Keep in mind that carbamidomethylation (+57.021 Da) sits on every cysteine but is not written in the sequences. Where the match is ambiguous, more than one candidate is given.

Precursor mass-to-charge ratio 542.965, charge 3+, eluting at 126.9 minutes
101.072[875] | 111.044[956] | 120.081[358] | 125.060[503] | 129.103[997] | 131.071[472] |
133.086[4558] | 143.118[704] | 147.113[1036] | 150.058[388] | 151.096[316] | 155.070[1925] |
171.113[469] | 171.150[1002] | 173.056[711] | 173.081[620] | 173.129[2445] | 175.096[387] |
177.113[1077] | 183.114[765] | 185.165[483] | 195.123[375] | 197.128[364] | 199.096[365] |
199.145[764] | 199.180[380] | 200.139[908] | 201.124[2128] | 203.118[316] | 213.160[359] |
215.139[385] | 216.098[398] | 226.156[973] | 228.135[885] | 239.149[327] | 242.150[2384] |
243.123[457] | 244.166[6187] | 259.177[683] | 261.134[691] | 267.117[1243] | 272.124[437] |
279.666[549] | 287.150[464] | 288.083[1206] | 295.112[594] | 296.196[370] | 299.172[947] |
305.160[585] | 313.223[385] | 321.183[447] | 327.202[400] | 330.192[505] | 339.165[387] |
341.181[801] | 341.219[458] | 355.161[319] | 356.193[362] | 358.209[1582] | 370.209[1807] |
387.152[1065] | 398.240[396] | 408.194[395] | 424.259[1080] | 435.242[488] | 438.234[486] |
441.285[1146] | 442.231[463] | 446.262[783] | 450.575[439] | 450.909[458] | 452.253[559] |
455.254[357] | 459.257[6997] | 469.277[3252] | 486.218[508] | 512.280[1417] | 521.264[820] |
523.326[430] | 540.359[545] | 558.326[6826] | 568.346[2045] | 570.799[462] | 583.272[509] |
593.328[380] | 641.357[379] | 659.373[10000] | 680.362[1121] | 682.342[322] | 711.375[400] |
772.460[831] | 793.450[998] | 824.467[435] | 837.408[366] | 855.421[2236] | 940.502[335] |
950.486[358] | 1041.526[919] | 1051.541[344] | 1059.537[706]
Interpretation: AGIQVVGDDLTVTNPK, high, 99%
Elemental formula: C70H119N19O25
Organism: Homo sapiens
Precursor neutral mass: 1625.873 Da
Order not fixed by the main ion series: A1-I3, G7-D9
Fragment annotation: 101.072 -> a2, 129.103 -> y1-H2O, 143.118 -> GI-CO internal, 147.113 -> y1, 171.113 -> GI internal, 171.150 -> VV-CO internal, 173.056 -> GD internal, 173.129 -> TV-CO internal, 183.114 -> TV-H2O internal, 197.128 -> LT-H2O internal, 199.145 -> VV internal, 200.139 -> QV-CO internal, 201.124 -> TV internal, 215.139 -> LT internal, 216.098 -> TN internal, 226.156 -> y2-H2O, 228.135 -> QV internal, 242.150 -> b3, 244.166 -> y2, 272.124 -> VGD internal, 279.666 -> y5 2+, 288.083 -> GDD internal, 299.172 -> GIQ internal, 321.183 -> y6-H2O 2+, 327.202 -> QVV internal, 330.192 -> y6 2+, 341.181 -> y3-NH3, 341.219 -> IQV internal, 358.209 -> y3, 370.209 -> b4, 387.152 -> VGDD internal, 398.240 -> GIQV internal, 435.242 -> y8-H2O 2+, 441.285 -> a5, 442.231 -> y4-NH3, 452.253 -> b5-NH3, 459.257 -> y4, 469.277 -> b5, 521.264 -> y10-H2O 2+, 558.326 -> y5, 568.346 -> b6, 570.799 -> y11-H2O 2+, 641.357 -> y6-H2O, 659.373 -> y6, 772.460 -> y7, 837.408 -> b9-H2O, 855.421 -> b9, 1041.526 -> y10-H2O, 1051.541 -> b11-H2O, 1059.537 -> y10

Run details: Organism(s): Homo sapiens. Sample conditions: material: colorectal tissue, microdissected cells (FFPE); clinical group: adenoma. Fragmentation was carried out by HCD.